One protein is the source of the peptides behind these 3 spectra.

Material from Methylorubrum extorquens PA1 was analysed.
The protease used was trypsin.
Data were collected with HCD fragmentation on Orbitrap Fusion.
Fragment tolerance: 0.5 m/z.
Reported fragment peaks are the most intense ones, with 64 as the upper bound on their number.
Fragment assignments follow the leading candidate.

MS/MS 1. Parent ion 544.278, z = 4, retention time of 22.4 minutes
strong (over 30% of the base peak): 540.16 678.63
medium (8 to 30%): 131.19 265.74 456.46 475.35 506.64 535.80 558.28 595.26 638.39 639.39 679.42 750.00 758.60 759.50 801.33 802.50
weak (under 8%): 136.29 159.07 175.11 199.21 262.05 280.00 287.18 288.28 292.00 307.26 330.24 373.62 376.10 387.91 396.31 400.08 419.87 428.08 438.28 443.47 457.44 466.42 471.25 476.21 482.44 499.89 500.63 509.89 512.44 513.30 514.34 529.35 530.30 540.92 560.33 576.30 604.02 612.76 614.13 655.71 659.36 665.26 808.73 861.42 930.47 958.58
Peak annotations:
- y1, 175.11
- y5, 560.33
- y8, 861.42
- y9, 958.58
- y13 2+, 678.63
- b6-H2O, 801.33
- y14 2+ or b13 2+, 758.60
- b6-H2O iso1, 802.50
Candidates, best first:
1. YRTHTC(cam)GAIRPSDVGQTVR [near certain]

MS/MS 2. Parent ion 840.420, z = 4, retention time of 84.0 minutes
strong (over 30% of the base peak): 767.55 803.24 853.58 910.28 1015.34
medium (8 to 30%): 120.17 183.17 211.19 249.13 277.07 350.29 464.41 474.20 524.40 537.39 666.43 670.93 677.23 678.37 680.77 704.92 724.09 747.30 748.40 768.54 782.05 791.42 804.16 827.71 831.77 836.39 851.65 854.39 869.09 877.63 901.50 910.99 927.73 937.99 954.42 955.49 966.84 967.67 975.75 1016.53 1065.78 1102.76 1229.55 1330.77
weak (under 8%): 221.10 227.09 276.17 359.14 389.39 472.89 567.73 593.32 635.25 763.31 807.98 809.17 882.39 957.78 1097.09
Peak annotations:
- y3, 359.14
- y13 2+, 724.09
- y14 2+, 767.55
- y15 2+, 803.24
- y16 2+, 853.58
- y17 2+, 910.28
- y18 2+, 966.84
- y19 2+, 1015.34
- y19 3+, 677.23
- y20 2+, 1065.78
- b4, 474.20
- b8, 954.42
- b10, 1229.55
- b11, 1330.77
- b14 2+, 827.71
- b15-H2O 2+, 869.09
- a3, 389.39
- F immonium, 120.17
Candidates, best first:
1. MREGGFFEFQTPILTASSPEGARDYLVPSR [near certain]

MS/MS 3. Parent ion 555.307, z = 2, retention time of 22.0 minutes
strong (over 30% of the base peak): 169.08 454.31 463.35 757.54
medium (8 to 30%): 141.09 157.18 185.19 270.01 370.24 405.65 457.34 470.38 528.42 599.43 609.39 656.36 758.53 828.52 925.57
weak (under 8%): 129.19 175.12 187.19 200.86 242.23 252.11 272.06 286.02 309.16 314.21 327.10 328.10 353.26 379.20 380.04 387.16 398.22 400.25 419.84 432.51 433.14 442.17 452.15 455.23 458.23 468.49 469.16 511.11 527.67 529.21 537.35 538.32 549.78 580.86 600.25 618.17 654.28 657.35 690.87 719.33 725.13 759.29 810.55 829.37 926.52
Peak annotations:
- y1, 175.12
- y3, 400.25
- y4, 457.34
- y5, 528.42
- y6, 599.43
- y7, 656.36
- y8, 757.54
- y9, 828.52
- y10, 925.57
- y10 2+, 463.35
- b2, 185.19
- b4, 353.26
- b5, 454.31
- y8-H2O 2+, 370.24
- a2 or y1-H2O, 157.18
- b5 iso1, 455.23
- y4 iso1, 458.23
- y6 iso1, 600.25
- y7 iso1, 657.35
- y8 iso1, 758.53
- y9 iso1, 829.37
- y10 iso1, 926.52
Candidates, best first:
1. AIPATGAAGQPR [near certain]

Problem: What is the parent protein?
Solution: Aspartate--tRNA(Asp/Asn) ligase (aspS, B7KN33).

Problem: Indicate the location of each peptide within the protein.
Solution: YRTHTCGAIRPSDVGQTVR (4-22), MREGGFFEFQTPILTASSPEGARDYLVPSR (156-185), AIPATGAAGQPR (328-339).

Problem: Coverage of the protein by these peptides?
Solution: 61 of the 604 residues, or 10%.